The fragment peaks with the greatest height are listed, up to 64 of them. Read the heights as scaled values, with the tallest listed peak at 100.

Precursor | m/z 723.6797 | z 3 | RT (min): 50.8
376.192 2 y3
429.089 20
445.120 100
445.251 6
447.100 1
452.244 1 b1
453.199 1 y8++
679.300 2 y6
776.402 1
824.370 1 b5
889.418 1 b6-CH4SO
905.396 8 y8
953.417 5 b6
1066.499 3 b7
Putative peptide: [iTRAQ8plex]-M[Oxidation]AEGDELVVPETSDNSR (highly likely, 90%)
Molecular formula: C81[13C]7H145N24[15N]O36S
Calculated monoisotopic mass: 2168.0210 Da
Precursor error: -1.7 ppm
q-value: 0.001
Source protein: Serine/threonine-protein kinase MRCK alpha (Cdc42bpa, O54874)
Position in protein: 1515-1531
Observed mass: 2168.017 Da
Residues whose order the peaks leave open: A2-D5, P10-E11, T12-D14, N15-R17

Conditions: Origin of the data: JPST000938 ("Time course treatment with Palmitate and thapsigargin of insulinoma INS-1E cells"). Biological source: Rattus rattus. Sample details: material: INS-1E insulinoma cells; strain: INS-1E. Cleavage enzyme: trypsin. Recorded with HCD fragmentation (instrument: LTQ Orbitrap Velos).